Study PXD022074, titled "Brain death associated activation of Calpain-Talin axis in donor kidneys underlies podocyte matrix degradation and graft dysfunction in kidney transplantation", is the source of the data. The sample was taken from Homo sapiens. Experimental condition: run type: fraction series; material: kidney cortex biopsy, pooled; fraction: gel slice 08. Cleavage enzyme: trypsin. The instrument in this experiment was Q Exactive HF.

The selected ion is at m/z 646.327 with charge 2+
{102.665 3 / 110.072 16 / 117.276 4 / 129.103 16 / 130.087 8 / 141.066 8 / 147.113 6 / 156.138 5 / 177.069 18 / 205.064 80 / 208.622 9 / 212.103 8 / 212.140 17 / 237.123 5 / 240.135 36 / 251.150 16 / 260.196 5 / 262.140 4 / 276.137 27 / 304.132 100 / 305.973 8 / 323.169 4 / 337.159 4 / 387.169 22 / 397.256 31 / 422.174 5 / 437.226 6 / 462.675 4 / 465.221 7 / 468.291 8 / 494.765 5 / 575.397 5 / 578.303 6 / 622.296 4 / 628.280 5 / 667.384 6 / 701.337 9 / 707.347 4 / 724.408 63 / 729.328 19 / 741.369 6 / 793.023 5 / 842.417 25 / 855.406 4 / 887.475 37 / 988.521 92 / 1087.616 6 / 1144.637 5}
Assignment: M(ox)GVTYGAQAHLK
Chance of being right: 0.99
Close rivals: none found
PTMs: oxidation on M1; Elemental formula: C56H90N16O17S; Calculated mass: 1290.6391 Da; Share of listed intensity explained: 75%; Backbone bonds with an ion: 9 of 11; Protein's organism: Homo sapiens; Measured neutral mass: 1290.639 Da
Peak annotations:
110.072  imm(H)
129.103  y1-H2O+
130.087  y1-NH3+
141.066  b2-CH4SO+
147.113  y1+
177.069  a2+
205.064  b2+
240.135  b3-CH4SO+
251.150  int(HL)
260.196  y2+
276.137  a3+
304.132  b3+
387.169  b4-H2O+
397.256  y3+
468.291  y4+
494.765  y9++
667.384  y6+
724.408  y7+
887.475  y8+
988.521  y9+